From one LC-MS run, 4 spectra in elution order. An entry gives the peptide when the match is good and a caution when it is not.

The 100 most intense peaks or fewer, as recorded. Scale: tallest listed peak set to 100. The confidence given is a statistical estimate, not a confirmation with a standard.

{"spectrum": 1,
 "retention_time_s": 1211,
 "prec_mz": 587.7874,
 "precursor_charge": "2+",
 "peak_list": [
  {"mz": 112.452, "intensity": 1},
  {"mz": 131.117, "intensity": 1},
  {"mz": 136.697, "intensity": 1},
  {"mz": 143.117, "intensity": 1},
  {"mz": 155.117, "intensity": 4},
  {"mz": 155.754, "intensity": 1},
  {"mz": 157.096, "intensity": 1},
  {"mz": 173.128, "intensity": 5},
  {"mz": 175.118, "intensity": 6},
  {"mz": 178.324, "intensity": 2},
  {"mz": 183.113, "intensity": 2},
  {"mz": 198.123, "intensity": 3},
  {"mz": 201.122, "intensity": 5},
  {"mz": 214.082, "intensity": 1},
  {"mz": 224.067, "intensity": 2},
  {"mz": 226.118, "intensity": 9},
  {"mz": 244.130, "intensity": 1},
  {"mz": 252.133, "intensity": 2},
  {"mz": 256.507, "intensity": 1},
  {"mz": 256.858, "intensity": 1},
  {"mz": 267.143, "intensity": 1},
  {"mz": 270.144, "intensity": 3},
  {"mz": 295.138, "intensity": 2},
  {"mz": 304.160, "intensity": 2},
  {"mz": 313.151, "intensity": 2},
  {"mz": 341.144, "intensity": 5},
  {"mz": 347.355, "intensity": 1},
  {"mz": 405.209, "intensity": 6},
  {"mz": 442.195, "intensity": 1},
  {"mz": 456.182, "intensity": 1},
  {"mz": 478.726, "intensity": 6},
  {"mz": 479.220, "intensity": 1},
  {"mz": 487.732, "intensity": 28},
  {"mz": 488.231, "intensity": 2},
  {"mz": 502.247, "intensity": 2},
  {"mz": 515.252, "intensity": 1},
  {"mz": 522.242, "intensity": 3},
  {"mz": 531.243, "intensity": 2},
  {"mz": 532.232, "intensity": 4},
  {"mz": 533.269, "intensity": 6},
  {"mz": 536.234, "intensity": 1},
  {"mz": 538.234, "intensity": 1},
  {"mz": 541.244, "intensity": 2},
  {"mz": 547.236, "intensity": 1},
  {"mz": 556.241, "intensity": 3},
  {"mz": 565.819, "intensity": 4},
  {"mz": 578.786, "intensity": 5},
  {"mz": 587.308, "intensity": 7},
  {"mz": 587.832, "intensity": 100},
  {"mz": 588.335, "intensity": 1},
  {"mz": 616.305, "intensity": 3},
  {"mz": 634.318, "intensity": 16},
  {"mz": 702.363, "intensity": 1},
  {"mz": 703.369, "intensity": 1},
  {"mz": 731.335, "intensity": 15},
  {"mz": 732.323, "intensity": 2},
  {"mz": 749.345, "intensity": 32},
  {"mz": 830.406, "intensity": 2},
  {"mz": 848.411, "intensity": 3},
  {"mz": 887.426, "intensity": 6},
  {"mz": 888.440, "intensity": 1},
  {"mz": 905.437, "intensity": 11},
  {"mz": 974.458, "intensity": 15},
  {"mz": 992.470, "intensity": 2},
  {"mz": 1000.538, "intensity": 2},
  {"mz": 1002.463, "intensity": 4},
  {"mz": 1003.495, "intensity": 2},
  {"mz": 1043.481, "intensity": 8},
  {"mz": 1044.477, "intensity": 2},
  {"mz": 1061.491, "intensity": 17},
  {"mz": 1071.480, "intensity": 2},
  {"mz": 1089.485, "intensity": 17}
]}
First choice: LSS[Dehydrated]GVDTQTER
Match confidence: good
Explained intensity: 56% | Precursor neutral mass: 1173.560 Da
Identified fragments:
mz,ion
749.345,y6
487.732,y9 2+
1061.491,y10
634.318,y5
974.458,y9
731.335,y6-H2O
905.437,y8
226.118,internal S[Dehydrated]GV
1043.481,y10-H2O
478.726,y9-H2O 2+
887.426,y8-H2O
533.269,y4
405.209,y3
175.118,y1
201.122,b2
173.128,a2
578.786,parent-H2O 2+
341.144,internal S[Dehydrated]GVD
616.305,y5-H2O
270.144,b3
848.411,y7
522.242,y10-H2O 2+
313.151,internal SS[Dehydrated]GV
732.323,y6-NH3
531.243,y10 2+
183.113,b2-H2O
304.160,y2
830.406,y7-H2O
1044.477,y10-H2O iso1
252.133,b3-H2O
488.231,y9 2+ iso1
479.220,y9-NH3 2+
515.252,y4-H2O
157.096,internal GV
214.082,internal SS[Dehydrated]G

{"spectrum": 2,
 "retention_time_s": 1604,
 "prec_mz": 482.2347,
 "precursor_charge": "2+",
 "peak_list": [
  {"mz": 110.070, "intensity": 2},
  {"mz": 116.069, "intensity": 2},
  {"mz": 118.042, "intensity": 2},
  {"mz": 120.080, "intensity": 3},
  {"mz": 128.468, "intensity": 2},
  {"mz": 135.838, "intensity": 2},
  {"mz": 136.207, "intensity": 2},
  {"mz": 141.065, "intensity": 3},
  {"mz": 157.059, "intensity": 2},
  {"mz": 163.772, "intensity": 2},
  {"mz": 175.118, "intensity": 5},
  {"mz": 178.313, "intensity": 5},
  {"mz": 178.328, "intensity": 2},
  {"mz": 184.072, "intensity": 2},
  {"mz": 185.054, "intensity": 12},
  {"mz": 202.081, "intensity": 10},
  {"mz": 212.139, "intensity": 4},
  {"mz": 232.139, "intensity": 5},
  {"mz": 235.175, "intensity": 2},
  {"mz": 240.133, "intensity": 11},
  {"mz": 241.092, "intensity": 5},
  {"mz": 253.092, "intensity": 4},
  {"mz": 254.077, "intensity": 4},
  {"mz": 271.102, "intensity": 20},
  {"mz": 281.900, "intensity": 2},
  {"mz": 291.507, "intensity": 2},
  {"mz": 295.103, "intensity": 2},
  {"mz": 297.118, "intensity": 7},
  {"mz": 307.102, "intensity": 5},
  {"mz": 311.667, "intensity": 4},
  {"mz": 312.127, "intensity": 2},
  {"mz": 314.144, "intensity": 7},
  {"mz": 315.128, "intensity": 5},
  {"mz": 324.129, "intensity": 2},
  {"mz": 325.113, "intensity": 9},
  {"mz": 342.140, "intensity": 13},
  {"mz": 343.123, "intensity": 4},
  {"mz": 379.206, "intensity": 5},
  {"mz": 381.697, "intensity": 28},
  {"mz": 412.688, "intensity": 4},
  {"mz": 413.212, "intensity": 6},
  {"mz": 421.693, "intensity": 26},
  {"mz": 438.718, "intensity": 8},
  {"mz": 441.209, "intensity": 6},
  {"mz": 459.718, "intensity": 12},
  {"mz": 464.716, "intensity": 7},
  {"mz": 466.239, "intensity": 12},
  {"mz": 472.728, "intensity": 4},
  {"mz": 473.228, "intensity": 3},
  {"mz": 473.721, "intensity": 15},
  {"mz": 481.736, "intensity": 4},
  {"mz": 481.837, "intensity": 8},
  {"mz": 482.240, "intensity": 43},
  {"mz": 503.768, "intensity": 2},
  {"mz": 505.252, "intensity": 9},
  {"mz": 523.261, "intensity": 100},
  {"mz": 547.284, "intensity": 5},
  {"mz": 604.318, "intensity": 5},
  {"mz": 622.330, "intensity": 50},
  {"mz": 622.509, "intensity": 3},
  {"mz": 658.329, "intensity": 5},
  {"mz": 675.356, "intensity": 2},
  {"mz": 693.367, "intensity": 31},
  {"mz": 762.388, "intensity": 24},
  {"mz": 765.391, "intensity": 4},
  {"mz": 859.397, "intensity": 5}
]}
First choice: SNS[Dehydrated]AVGSFGR
Match confidence: good
Explained intensity: 69% | Precursor neutral mass: 962.455 Da
Identified fragments:
mz,ion
523.261,y5
622.330,y6
693.367,y7
381.697,y8 2+
762.388,y8
271.102,b3
473.721,parent-NH3 2+
342.140,b4
185.054,b2-NH3
466.239,y4
240.133,internal S[Dehydrated]AV
202.081,b2
325.113,b4-NH3
505.252,y5-H2O
438.718,y9 2+
314.144,a4
413.212,a5
441.209,b5
232.139,y2
379.206,y3
175.118,y1
859.397,y9-NH3
604.318,y6-H2O
253.092,b3-H2O
254.077,b3-NH3
311.667,y6 2+
141.065,internal S[Dehydrated]A
120.080,imm. F
324.129,b4-H2O
675.356,y7-H2O
184.072,b2-H2O

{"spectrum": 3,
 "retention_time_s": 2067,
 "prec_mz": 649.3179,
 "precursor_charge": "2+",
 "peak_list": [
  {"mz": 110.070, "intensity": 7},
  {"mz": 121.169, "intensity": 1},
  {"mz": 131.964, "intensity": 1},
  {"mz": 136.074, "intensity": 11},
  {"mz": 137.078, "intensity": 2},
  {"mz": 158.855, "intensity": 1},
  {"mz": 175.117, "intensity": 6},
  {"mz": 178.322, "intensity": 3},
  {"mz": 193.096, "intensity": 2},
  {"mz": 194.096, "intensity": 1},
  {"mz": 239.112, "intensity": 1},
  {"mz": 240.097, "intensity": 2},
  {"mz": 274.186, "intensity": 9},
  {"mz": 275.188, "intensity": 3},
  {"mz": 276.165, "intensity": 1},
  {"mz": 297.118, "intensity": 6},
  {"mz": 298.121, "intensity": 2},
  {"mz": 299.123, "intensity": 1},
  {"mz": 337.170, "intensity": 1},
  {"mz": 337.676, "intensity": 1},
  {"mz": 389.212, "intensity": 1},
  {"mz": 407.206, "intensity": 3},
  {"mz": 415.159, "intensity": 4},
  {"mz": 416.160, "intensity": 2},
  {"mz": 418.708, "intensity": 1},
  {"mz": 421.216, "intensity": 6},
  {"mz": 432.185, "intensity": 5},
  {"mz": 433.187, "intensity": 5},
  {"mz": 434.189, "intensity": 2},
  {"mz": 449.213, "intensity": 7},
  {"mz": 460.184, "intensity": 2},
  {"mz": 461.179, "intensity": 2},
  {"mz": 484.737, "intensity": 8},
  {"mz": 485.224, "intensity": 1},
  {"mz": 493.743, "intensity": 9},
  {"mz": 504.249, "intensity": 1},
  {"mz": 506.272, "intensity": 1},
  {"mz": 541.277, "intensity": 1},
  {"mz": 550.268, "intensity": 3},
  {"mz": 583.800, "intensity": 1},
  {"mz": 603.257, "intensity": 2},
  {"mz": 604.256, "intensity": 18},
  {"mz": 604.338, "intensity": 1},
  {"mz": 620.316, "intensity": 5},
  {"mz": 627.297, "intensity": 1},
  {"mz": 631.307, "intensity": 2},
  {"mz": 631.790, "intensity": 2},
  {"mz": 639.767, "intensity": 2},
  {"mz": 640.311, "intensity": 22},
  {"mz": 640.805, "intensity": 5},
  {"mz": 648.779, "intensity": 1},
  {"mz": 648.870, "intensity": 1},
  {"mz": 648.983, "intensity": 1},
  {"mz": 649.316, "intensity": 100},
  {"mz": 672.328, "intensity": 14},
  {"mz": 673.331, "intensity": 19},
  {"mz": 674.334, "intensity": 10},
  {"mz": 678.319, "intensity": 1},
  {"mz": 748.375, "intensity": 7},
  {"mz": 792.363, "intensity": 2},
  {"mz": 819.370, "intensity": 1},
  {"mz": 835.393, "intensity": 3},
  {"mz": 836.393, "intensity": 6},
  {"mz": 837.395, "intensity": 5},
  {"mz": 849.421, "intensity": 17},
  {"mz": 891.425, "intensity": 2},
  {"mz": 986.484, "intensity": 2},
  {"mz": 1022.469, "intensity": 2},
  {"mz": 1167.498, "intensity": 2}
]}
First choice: [Glu->pyro-Glu]-ESIHTQNVMTR
Match confidence: speculative
Precursor neutral mass: 1296.621 Da
Identified fragments:
mz,ion
649.316,parent 2+
640.311,parent-H2O 2+
849.421,y7
493.743,y8 2+
484.737,y8-H2O 2+
449.213,b4
748.375,y6
110.070,imm. H
421.216,a4
175.117,y1
620.316,y5
640.805,parent-NH3 2+
407.206,y3
891.425,b8
986.484,y8
1022.469,b9
792.363,b7
678.319,b6
506.272,y4
541.277,y9-H2O 2+
276.165,y2
239.112,internal HT

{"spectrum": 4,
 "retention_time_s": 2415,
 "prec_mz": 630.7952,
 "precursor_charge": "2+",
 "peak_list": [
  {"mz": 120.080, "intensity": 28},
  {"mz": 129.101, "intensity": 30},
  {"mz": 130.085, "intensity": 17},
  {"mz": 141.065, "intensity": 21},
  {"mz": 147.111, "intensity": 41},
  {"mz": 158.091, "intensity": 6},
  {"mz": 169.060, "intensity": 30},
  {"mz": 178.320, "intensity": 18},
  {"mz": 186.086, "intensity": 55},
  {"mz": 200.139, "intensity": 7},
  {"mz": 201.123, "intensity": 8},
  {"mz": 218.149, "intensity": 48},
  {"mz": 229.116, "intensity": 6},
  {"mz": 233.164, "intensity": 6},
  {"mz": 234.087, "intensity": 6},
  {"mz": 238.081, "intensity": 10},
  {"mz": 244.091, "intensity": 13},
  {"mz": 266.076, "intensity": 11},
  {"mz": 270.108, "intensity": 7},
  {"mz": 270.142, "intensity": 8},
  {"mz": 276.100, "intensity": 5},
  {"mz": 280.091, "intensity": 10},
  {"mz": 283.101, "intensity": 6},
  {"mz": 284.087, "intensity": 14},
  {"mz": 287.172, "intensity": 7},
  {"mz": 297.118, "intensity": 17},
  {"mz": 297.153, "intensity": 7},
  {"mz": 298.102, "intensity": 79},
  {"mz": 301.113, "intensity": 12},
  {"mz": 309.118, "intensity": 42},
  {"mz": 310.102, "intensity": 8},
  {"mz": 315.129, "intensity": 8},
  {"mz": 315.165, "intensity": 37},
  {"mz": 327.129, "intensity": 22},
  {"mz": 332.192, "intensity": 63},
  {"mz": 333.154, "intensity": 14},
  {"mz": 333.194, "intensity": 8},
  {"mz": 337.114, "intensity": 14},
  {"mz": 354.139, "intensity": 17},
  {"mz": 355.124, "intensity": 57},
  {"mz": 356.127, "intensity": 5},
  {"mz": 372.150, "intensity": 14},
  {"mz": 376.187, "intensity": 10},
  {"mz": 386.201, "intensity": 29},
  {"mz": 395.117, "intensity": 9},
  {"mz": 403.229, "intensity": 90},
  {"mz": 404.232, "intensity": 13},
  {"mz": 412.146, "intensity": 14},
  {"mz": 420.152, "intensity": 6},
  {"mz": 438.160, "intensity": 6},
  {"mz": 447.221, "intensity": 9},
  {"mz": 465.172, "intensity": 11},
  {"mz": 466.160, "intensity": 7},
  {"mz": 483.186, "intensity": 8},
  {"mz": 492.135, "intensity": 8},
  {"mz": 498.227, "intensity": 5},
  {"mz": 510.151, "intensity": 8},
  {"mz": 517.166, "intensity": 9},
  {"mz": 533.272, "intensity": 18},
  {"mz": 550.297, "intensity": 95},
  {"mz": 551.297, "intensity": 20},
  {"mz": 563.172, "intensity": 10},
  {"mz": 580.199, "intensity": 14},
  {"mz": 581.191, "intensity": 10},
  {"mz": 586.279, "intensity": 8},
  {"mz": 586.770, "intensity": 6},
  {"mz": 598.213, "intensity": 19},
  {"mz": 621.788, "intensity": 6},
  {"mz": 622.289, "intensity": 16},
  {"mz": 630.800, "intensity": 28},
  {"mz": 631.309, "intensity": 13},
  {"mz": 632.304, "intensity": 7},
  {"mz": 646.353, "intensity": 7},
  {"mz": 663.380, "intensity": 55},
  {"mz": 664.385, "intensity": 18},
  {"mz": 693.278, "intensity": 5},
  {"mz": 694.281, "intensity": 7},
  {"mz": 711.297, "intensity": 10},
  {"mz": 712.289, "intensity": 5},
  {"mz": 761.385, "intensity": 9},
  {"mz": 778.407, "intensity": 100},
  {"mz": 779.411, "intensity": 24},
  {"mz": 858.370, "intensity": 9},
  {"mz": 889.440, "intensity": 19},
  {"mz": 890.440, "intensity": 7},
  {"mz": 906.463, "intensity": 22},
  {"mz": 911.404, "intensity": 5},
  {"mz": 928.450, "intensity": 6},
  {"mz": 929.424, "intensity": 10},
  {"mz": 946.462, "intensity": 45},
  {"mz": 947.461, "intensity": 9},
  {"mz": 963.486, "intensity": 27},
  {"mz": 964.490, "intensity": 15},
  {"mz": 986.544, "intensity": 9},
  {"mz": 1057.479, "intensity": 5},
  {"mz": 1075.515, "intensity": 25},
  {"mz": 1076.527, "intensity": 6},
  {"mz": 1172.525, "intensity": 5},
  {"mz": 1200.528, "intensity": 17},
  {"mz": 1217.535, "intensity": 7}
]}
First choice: ANEGQ[Ammonia-loss]DLFANAK
Match confidence: fair
Precursor neutral mass: 1259.576 Da
Identified fragments:
mz,ion
778.407,y7
550.297,y5
403.229,y4
298.102,b3-NH3
332.192,y3
355.124,b4-NH3
663.380,y6
186.086,b2
218.149,y2
946.462,y9
147.111,y1
315.165,y3-NH3
129.101,y1-H2O
169.060,b2-NH3
386.201,y4-NH3
120.080,imm. F
1075.515,y10
779.411,y7 iso1
551.297,y5 iso1
598.213,b6
889.440,y8
664.385,y6 iso1
533.272,y5-NH3
130.085,y1-NH3
297.118,b3-H2O
354.139,b4-H2O
622.289,parent-NH3 2+
372.150,b4
333.154,internal FAN
580.199,b6-H2O
284.087,internal GQ[Ammonia-loss]D
412.146,internal NEGQ[Ammonia-loss]
244.091,internal NE
404.232,y4 iso1
301.113,internal NEG
465.172,b5-H2O
376.187,internal DLF
929.424,y9-NH3
581.191,b6-NH3
711.297,b7
858.370,b8
761.385,y7-NH3
447.221,internal DLFA
947.461,y9 iso1
586.279,y11-H2O 2+
483.186,b5
315.129,b3
333.194,y3 iso1
201.123,y2-NH3
646.353,y6-NH3
466.160,b5-NH3
200.139,y2-H2O
890.440,y8 iso1
1076.527,y10 iso1
283.101,internal NEG-H2O
586.770,y11-NH3 2+
158.091,a2
621.788,parent-H2O 2+
229.116,internal DL
928.450,y9-H2O
356.127,b4-NH3 iso1
1172.525,y11-NH3
693.278,b7-H2O
1057.479,y10-H2O

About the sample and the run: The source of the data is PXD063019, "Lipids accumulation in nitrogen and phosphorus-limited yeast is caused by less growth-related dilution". Species in the dataset: Yarrowia lipolytica and Rhodotorula toruloides. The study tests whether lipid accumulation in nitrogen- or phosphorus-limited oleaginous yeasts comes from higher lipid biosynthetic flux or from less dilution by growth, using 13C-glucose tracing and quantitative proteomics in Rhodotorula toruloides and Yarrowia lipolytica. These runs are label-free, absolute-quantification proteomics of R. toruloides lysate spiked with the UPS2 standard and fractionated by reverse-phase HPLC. Sample conditions: strain: IFO0880; material: cells; method: label-free data-dependent acquisition, Orbitrap Fusion Lumos. Enzyme: trypsin. Tandem mass spectra were obtained by HCD.